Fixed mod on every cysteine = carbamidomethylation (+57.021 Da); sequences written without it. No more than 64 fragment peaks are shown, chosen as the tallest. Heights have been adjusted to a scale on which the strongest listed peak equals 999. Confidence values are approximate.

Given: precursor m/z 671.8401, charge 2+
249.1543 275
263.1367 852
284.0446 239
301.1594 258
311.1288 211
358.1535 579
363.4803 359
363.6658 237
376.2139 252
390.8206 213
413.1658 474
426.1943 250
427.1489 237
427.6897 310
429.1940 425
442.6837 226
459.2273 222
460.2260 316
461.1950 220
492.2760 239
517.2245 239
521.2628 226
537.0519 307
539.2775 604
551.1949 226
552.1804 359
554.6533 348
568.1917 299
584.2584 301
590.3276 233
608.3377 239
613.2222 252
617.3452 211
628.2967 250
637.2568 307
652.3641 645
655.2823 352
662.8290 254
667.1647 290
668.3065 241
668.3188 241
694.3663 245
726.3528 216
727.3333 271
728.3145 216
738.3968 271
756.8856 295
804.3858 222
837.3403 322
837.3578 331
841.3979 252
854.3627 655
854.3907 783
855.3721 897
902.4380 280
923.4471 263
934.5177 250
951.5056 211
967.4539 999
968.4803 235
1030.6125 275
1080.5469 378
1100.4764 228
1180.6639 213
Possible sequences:
  IEDAPEAQILPF: 85%
  another sequence or form: 15%
Modified residues: none; Elemental formula: C62H95N13O20; Calculated monoisotopic mass: 1341.6816 Da; Precursor mass error: -11.9 ppm; Cleavages seen: 6 of 11; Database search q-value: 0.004; Specificity: one end was not made by the enzyme; Order not shown by the fragments: I1-D3, P5-E6, A7-Q8, P11-F12
Matched peaks: {"y2": 263.1367, "b3": 358.1535, "y3": 376.2139, "b4": 429.1940, "b6": 655.2823, "prec-H2O++": 662.8290, "b8-NH3": 837.3578, "b8": 854.3907, "b9": 967.4539, "y9-NH3": 968.4803, "b10": 1080.5469}

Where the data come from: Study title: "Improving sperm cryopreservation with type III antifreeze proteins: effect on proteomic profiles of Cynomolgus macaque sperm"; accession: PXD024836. Protein cleavage by trypsin. MS instrument: timsTOF Pro.